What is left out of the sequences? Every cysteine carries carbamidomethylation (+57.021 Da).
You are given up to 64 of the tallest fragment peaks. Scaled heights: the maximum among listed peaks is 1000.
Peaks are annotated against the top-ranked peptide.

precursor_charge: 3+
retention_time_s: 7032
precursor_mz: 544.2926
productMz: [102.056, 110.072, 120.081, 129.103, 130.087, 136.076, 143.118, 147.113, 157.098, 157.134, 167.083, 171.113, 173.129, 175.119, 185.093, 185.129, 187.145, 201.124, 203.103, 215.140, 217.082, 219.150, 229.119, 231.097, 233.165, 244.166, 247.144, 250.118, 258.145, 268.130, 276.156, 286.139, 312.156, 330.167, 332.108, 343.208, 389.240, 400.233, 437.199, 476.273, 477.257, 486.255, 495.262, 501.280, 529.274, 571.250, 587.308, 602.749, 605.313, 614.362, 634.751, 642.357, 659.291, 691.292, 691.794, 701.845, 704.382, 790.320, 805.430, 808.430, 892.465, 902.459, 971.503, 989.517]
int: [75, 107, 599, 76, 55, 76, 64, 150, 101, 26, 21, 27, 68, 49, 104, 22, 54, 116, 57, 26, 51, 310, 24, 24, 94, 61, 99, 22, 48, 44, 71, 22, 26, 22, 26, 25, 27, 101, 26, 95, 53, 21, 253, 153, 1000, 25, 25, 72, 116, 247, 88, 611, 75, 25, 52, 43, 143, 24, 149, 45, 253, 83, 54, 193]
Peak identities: {"y1 +K": 147.113, "y2 +Q[Deamidated]": 276.156, "y3 +L": 389.240, "y4 +S": 476.273, "y5 +E": 605.313, "y6 +V": 704.382, "y7 +T": 805.430, "y8 +S": 892.465, "y9 +P": 989.517, "y9^2": 495.262, "b3 +RSV": 343.208, "b4 +G": 400.233, "b5 +E": 529.274, "b6 +L": 642.357, "y1-18": 129.103, "y1-17": 130.087, "y2-18": 258.145, "y5-18": 587.308, "y9-18": 971.503, "y9-18^2": 486.255, "b8-18": 808.430, "a5": 501.280, "a6": 614.362, "internal-VG": 157.098, "internal-PS-18": 167.083, "internal-TV-28": 173.129, "internal-PS": 185.093, "internal-TV": 201.124, "internal-ES": 217.082, "internal-VE": 229.119, "internal-VGE-18": 268.130, "internal-VGE": 286.139, "internal-TVE-18": 312.156, "internal-TVE": 330.167, "immonium E": 102.056}
Plausible peptides:
#1 RSVGELPSTVESLQ[Deamidated]K (prob. 0.99)
PTMs: deamidation on Q14
Molecular formula: C69H119N19O26
Calculated monoisotopic mass: 1629.8574 Da
Precursor mass error: -0.9 ppm
Explained intensity: 67%
Protein match: Cytoskeleton-associated protein 4 (CKAP4, Q07065)
Residues: 491-505
Protein's organism: Homo sapiens
Residues whose order the peaks leave open: R1-V3

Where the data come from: Sample source (organism): Homo sapiens. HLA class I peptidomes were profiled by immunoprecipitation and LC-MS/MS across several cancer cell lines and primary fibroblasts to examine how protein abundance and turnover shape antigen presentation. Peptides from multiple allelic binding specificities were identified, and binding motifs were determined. Peptide fragmentation: HCD.